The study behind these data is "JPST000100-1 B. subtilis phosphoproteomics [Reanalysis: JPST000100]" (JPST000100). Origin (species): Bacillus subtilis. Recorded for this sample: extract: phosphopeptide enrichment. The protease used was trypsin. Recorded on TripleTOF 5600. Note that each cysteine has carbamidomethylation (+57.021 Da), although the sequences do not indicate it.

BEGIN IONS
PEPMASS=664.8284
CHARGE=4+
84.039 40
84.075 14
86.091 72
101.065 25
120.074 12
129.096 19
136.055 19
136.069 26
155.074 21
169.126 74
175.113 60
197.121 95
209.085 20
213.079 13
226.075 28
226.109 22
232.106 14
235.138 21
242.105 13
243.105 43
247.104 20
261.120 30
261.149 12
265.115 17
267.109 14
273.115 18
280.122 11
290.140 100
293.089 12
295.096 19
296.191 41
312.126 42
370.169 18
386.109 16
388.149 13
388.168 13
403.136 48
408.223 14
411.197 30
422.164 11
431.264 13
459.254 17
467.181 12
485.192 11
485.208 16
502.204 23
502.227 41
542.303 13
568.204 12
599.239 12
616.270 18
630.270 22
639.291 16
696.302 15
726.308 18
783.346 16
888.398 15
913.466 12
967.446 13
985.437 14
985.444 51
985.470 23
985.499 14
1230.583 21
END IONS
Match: NQCVQLGIPVVYTAQPGSQNPDDR
ID confidence: 0.90
Modified residues: only the fixed ones | Calculated mass: 2655.2711 Da | Error: +5.0 ppm | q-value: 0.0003 | Organism: Bacillus subtilis | Neutral mass: 2655.284 Da
Fragment assignments: {"403.136": "b3", "243.105": "b2", "502.227": "y4", "502.204": "b4", "630.270": "b5", "273.115": "y2-NH3", "616.270": "y5", "726.308": "y6-H2O", "783.346": "b7-NH3", "386.109": "b3-NH3", "888.398": "y8", "985.437": "y9", "388.149": "y3-NH3", "388.168": "int(QCV)", "599.239": "y5-NH3", "913.466": "b8", "485.192": "y4-NH3"}